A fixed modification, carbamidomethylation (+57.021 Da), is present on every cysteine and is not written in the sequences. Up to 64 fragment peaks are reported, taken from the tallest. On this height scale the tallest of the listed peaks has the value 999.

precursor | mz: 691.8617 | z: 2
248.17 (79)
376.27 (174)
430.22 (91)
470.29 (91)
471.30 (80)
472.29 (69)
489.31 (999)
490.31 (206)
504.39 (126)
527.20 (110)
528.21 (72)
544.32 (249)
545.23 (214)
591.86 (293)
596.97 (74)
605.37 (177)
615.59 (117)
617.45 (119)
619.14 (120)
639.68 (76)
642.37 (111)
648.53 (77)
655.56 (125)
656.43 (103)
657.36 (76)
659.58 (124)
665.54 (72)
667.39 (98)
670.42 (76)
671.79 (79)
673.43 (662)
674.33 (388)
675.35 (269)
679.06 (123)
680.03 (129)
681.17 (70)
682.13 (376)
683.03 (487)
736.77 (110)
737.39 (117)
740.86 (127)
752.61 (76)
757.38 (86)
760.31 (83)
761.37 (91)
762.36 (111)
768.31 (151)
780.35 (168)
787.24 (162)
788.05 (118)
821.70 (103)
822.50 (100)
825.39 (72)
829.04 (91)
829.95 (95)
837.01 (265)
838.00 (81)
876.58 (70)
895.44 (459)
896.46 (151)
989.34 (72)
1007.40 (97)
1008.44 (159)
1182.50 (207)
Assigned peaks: 376.27 is y(3) +TQK | 489.31 is y(4) +L | 617.45 is y(5) +Q | 780.35 is y(6) +Y | 895.44 is y(7) +D | 1008.44 is y(8) +I | 1182.50 is y(10) +SS | 591.86 is y(10)^2+ | 648.53 is y(11)^2+ +I | 1007.40 is b(9) | 762.36 is y(6)-H2O | 470.29 is b(5)-H2O | 989.34 is b(9)-H2O | 683.03 is prec-H2O^2+ | 490.31 is y(4) isotope | 896.46 is y(7) isotope
Best candidate: SISSIDYQLTQK, probability 99%
Mods: none
Formula: C60H99N15O22
Theoretical neutral mass: 1381.7089 Da
Precursor error: -0.0 ppm
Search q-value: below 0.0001
Source protein: Phosphatidic acid phosphatase type 2/haloperoxidase domain-containing protein (A0A8W8L8P5)
Residues: 34-45

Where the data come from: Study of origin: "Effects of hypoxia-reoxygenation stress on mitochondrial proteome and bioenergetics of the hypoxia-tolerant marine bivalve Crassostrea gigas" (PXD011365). Derived from Magallana gigas. Gill mitochondria isolated; total proteins separated by 1D PAGE and in-gel trypsin digested (LTQ Orbitrap Classic), or phosphoproteins enriched with Pro-Q Diamond, short 1D PAGE cleanup, in-gel digestion, StageTips; C18 nanoLC, data-dependent CID MS/MS on LTQ Orbitrap Velos. Recorded for this sample: material: gill mitochondria; extract: phosphoprotein-enriched mitochondrial proteins. Cleavage enzyme: trypsin. Fragments were measured at unit resolution, so match them within 0.5 m/z.